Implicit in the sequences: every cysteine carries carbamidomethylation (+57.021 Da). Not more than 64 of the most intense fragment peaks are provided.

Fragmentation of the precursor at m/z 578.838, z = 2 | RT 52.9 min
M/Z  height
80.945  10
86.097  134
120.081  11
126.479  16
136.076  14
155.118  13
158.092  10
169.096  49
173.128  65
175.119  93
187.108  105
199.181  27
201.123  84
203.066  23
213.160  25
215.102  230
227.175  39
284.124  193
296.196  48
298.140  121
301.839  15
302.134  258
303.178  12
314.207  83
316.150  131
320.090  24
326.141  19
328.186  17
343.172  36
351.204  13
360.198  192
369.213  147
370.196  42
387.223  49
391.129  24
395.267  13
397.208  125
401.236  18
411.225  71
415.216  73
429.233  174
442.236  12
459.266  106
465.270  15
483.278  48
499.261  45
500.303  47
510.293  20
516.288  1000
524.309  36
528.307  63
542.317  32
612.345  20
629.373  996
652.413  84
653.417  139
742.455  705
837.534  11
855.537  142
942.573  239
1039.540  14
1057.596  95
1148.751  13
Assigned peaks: [(86.097, "Imm-L/I"), (158.092, "y1-NH3"), (173.128, "internal SL-CO"), (175.119, "y1"), (187.108, "a2"), (199.181, "internal LL-CO"), (201.123, "internal SL"), (203.066, "internal DS"), (215.102, "b2"), (227.175, "internal LL"), (284.124, "b3-H2O"), (296.196, "internal SLL-H2O"), (298.140, "internal DSL-H2O"), (302.134, "b3"), (303.178, "y2"), (314.207, "internal SLL"), (316.150, "internal DSL"), (343.172, "y3-NH3"), (360.198, "y3"), (387.223, "a4"), (397.208, "b4-H2O"), (415.216, "b4"), (429.233, "internal DSLL"), (442.236, "y4-NH3"), (459.266, "y4"), (499.261, "y5-NH3"), (500.303, "a5"), (510.293, "b5-H2O"), (516.288, "y5"), (528.307, "b5"), (612.345, "y6-NH3"), (629.373, "y6"), (742.455, "y7"), (855.537, "y8"), (942.573, "y9"), (1057.596, "y10")]
Sequence: VDSLLLGVGQR (near certain, 99%)
PTMs: none; Elemental formula: C50H89N15O16; Calculated monoisotopic mass: 1155.6612 Da; Explained intensity: 86%; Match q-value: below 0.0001; Taxon: Sordaria macrospora

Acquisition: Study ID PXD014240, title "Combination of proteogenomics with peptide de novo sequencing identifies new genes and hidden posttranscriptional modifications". The biological source of the sample is Sordaria macrospora. Mycelium ground in liquid nitrogen, buffer extraction, ethanol precipitation, trypsin or GluC digestion; fractionated peptides on Ultimate 3000 nanoLC with Q Exactive HF, or unfractionated on Orbitrap Fusion Lumos for label-free quantification and PRM; PEAKS searches. Experimental condition: strain: R19027 (wild type); genotype: wild type; genome: PRJNA391581; material: mycelium; time: 7 days; medium: BMM liquid medium; method: trypsin digestion, pH 8. Protein cleavage by trypsin.